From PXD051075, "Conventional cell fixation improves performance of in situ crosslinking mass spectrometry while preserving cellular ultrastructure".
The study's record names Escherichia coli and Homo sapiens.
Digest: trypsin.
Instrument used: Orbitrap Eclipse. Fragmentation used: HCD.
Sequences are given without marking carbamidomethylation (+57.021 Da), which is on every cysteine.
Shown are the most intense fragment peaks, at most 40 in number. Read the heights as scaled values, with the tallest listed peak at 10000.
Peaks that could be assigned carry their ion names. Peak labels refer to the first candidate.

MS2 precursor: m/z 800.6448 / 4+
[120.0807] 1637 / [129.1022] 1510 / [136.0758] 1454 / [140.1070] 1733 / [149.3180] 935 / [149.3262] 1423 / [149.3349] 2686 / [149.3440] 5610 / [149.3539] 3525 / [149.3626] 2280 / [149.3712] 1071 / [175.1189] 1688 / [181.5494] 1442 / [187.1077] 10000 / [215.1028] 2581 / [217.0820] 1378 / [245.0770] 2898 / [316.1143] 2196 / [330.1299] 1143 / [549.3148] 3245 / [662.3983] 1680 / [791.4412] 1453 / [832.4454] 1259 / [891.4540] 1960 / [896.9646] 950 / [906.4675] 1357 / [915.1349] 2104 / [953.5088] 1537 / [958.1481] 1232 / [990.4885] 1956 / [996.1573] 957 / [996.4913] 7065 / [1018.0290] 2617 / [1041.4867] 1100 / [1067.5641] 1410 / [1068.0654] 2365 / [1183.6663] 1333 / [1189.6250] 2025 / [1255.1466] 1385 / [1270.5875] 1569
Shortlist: not identified
Observed mass: 3198.550 Da